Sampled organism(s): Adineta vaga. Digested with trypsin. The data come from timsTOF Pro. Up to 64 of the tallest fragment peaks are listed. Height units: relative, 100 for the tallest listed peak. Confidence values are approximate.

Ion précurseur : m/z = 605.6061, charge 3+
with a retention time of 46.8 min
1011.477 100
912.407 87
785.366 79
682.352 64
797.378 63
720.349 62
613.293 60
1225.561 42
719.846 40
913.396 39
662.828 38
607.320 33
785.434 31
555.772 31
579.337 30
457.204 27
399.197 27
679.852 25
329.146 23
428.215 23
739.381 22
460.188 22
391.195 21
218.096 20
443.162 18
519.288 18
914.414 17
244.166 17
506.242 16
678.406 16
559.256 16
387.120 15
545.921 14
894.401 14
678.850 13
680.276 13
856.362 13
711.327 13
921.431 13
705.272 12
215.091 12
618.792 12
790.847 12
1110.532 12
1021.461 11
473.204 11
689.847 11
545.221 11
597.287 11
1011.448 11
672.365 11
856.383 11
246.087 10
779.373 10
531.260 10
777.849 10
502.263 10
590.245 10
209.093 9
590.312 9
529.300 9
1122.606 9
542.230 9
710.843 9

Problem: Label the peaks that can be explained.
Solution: y8 = 1011.48; y7 = 912.41; y13(2+) = 785.37; y5 = 682.35; y6 = 797.38; y12(2+)+i = 720.35; y10(2+) = 613.29; y10 = 1225.56; y12(2+) = 719.85; y11(2+) = 662.83; y9(2+) = 555.77; y6(2+) = 399.20; internal-NVD = 329.15; internal-NVDV = 428.22; internal-MNVD = 460.19; y3 = 391.20; a2 = 218.10; y4 = 519.29; y8(2+) = 506.24; y7-18 = 894.40; y12-17(2+) = 711.33; b6 = 705.27; y9 = 1110.53; b2 = 246.09; y6-18 = 779.37; y4-17 = 502.26; b5 = 590.25; y12-18(2+) = 710.84

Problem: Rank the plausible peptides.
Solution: NMMNVDVVDDYKSER
Conf.: 0.99

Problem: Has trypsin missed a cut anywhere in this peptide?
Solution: Yes, 1; the enzyme did not cut after K12.

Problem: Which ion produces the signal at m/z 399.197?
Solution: The m/z 399.197 peak is y6(2+), meaning the last 6 residues (DYKSER), charge 2+.